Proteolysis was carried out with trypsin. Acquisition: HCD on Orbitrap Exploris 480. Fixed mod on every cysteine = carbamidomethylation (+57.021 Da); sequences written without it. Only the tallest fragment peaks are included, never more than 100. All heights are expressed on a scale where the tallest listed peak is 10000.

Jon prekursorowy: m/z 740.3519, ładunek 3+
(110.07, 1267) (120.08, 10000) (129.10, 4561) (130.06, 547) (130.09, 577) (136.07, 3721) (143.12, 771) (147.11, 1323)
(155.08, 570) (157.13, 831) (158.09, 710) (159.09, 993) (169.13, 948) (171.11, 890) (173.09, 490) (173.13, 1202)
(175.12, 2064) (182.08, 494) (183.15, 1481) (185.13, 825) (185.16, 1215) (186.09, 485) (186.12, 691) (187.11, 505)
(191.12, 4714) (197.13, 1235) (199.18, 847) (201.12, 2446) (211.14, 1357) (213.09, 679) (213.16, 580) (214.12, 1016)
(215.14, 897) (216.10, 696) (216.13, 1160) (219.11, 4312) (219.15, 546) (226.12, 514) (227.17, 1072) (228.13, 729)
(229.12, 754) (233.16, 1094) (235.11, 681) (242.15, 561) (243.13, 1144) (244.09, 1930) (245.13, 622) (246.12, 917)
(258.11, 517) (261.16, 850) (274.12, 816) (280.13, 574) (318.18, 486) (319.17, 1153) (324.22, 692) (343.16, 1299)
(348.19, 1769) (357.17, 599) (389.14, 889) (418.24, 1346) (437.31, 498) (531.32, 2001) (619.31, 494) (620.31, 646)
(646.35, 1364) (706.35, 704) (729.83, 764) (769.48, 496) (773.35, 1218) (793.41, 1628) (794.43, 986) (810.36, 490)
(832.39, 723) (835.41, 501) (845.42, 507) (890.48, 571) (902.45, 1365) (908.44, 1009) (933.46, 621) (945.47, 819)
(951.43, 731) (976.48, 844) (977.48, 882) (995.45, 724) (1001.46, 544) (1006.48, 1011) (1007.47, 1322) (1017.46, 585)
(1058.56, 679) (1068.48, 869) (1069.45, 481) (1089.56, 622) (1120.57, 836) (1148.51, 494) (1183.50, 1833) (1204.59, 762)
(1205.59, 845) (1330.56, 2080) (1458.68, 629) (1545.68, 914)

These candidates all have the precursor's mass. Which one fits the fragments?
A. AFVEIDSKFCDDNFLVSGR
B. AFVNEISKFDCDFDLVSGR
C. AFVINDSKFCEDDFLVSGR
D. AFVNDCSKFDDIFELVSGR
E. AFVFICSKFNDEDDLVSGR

The answer is B. A count of matched b and y ions gives 7 for A, 17 for B, 9 for C, 7 for D and 10 for E.

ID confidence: 0.99
Ions assigned:
| m/z | ion |
|---|---|
| 120.08 | F immonium |
| 191.12 | a2 |
| 219.11 | b2 |
| 1330.56 | y11 |
| 175.12 | y1 |
| 531.32 | y5 |
| 1183.50 | y10 |
| 793.41 | y7 |
| 646.35 | y6 |
| 418.24 | y4 |
| 343.16 | VNE internal |
| 773.35 | y13 2+ |
| 319.17 | y3 |
| 908.44 | y8 |
| 1545.68 | y13 |
| 1068.48 | y9 |
| 729.83 | y12 2+ |
| 951.43 | y16 2+ |
| 158.09 | y1-NH3 |
| 1458.68 | y12 |
| 357.17 | NEI internal |
| 318.18 | b3 |